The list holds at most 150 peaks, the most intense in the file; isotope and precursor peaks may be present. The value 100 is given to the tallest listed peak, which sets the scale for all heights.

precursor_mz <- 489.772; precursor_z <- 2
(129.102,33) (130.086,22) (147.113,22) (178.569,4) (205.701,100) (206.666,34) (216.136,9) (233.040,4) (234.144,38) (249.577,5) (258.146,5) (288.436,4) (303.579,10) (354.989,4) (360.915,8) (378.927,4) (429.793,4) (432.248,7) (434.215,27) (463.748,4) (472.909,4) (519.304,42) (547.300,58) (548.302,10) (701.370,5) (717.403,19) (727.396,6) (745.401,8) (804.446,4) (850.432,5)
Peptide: RYNIPTSK, 0.99
Formula: C43H71N13O13 | Theoretical neutral mass: 977.5294 Da | Matched intensity: 59% | Backbone bonds with an ion: 4 of 7 | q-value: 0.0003 | Stretches of unproven order: R1-N3, P5-T6
Peak identities:
y1-H2O	129.102
y1-NH3	130.086
y1	147.113
y2-H2O	216.136
y2	234.144
y4	432.248
b3	434.215
a4	519.304
b4	547.300
b4 isotope	548.302
a6	717.403
b6-H2O	727.396
b6	745.401

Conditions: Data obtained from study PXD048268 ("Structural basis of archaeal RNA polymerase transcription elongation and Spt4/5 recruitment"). Material from Pyrococcus furiosus was analysed. The sample: strain: HisOnly; material: His-tag affinity eluate from cell lysate; genotype: plasmid expressing 6xHis-tag only; treatment: pulldown bait: His-tag only (control); time: 12 hours growth; medium: half-strength SME with yeast extract, peptone, pyruvate; setting: 95 °C, anaerobic. The proteins underwent trypsin digestion. Instrument = Q Exactive HF.